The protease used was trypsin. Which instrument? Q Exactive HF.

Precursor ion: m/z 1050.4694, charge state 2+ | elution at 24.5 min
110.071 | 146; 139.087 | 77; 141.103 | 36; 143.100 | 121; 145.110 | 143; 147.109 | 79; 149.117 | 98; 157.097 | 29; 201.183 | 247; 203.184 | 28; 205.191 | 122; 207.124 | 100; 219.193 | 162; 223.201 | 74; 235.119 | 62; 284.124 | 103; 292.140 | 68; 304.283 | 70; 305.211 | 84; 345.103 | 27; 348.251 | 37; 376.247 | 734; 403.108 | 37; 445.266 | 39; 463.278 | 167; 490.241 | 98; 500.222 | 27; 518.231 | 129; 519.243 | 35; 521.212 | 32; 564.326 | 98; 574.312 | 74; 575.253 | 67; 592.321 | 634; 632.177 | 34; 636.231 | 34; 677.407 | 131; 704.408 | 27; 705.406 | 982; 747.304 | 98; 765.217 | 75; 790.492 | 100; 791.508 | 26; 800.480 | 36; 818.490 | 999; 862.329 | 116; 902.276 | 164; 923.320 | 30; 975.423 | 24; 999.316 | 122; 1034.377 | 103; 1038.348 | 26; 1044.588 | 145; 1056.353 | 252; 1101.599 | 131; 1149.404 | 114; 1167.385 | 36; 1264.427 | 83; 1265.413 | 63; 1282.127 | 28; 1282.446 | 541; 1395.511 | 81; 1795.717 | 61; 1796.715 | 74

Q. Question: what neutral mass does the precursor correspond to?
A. 2098.924 Da, which is the difference m/z − 1.00728 multiplied by 2.

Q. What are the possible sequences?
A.
  (+304.21)-ASELLPEGPHGGDDGDDD: 99%

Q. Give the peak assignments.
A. immonium H 110.07; internal PH-CO 207.12; internal PH 235.12; internal PEG 284.12; internal GPH 292.14; whole tag 305.21; internal GGDD 345.10; a1 348.25; b1 376.25; y4-H2O 403.11; b2-H2O 445.27; b2 463.28; internal PEGPH 518.23; a3 564.33; b3-H2O 574.31; internal PEGPHG 575.25; b3 592.32; a4 677.41; b4 705.41; y8 765.22; a5 790.49; b5-H2O 800.48; b5 818.49; y9 902.28; y10 999.32; y11-H2O 1038.35; b7 1044.59; y11 1056.35; b8 1101.60; y12-H2O 1167.39; y13-H2O 1264.43; y13 1282.45; y14 1395.51